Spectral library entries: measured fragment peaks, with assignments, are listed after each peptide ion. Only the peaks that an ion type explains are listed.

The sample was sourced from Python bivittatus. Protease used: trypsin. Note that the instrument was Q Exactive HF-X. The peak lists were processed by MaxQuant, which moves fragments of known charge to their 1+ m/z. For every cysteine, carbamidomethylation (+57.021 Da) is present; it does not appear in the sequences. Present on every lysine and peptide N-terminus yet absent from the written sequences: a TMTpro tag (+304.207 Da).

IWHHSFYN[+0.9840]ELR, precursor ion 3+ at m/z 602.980
110.072 : 100 [imm(H)]
120.081 : 8 [imm(F)]
136.076 : 8 [imm(Y)]
158.092 : 6 [y1-NH3]
175.119 : 23 [y1]
225.098 : 8 [int(HS)]
288.203 : 26 [y2]
305.214 : 15 [intact tag]
324.147 : 5 [int(WH)]
390.304 : 9 [a1]
417.246 : 34 [y3]
418.299 : 29 [b1]
532.273 : 13 [y4]
695.337 : 7 [y5]
713.442 : 20 [a3]
741.437 : 23 [b3]
929.436 : 14 [y7]
1048.485 : 6 [y8-H2O]
Match confidence: confident, 99%

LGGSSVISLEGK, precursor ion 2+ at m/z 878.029
305.214 : 12 [intact tag]
390.304 : 6 [a1]
418.299 : 18 [b1]
451.320 : 12 [y1]
475.320 : 3 [b2]
508.342 : 18 [y2]
619.374 : 4 [b4]
637.384 : 10 [y3]
706.406 : 8 [b5]
750.468 : 5 [y4]
777.479 : 4 [a6]
787.464 : 4 [b6-H2O]
805.474 : 15 [b6]
837.501 : 18 [y5]
918.559 : 16 [b7]
950.585 : 10 [y6]
1005.591 : 8 [b8]
1100.664 : 5 [b9-H2O]
1118.673 : 3 [b9]
1136.683 : 3 [y8]
1247.717 : 10 [b10]
1337.762 : 9 [y11]
1755.049 : 100 [precursor]
Match confidence: confident, 99%

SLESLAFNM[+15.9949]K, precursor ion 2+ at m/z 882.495
120.081 : 13 [imm(F)]
305.214 : 61 [intact tag]
392.246 : 39 [b1]
451.320 : 81 [y1]
505.330 : 20 [b2]
534.356 : 36 [y2-CH4SO]
634.372 : 46 [b3]
648.400 : 37 [y3-CH4SO]
712.398 : 14 [y3]
721.405 : 49 [b4]
795.469 : 40 [y4-CH4SO]
806.494 : 17 [a5]
816.479 : 20 [b5-H2O]
834.490 : 57 [b5]
866.506 : 44 [y5-CH4SO]
905.526 : 86 [b6]
930.503 : 17 [y5]
1024.600 : 12 [a7]
1052.594 : 46 [b7]
1066.620 : 22 [y7-CH4SO]
1138.645 : 12 [a8]
1166.640 : 38 [b8]
1763.991 : 100 [precursor]
Match confidence: confident, 99%

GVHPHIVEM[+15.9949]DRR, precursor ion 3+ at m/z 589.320
110.072 : 66 [imm(H)]
157.109 : 11 [y1-H2O]
158.093 : 16 [y1-NH3]
175.119 : 100 [y1]
207.124 : 21 [int(HP-CO)]
235.119 : 34 [int(HP)]
299.686 : 21 [b3^2]
305.215 : 14 [intact tag]
313.210 : 13 [y2-H2O]
314.194 : 12 [y2-NH3]
331.220 : 38 [y2]
362.236 : 14 [b1]
416.742 : 31 [b5^2]
433.310 : 22 [a2]
461.305 : 35 [b2]
473.284 : 22 [b6^2]
522.818 : 14 [b7^2]
552.799 : 29 [y9-CH4SO^2]
570.370 : 18 [a3]
584.799 : 9 [y9^2]
598.363 : 61 [b3]
757.395 : 11 [y6-CH4SO]
Match confidence: confident, 99%

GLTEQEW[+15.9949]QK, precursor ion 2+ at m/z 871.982
305.214 : 20 [intact tag]
362.236 : 17 [b1]
447.325 : 8 [a2]
451.320 : 47 [y1]
475.320 : 17 [b2]
576.367 : 14 [b3]
579.378 : 13 [y2]
705.410 : 22 [b4]
763.442 : 80 [y3-H2O]
781.452 : 12 [y3]
805.474 : 6 [a5]
833.469 : 27 [b5]
892.485 : 4 [y4-H2O]
910.496 : 10 [y4]
934.516 : 11 [a6]
962.511 : 52 [b6]
1038.553 : 9 [y5]
1164.585 : 13 [b7]
1167.595 : 5 [y6]
1268.643 : 7 [y7]
1292.642 : 11 [b8]
1742.955 : 100 [precursor]
Match confidence: fairly confident, 90%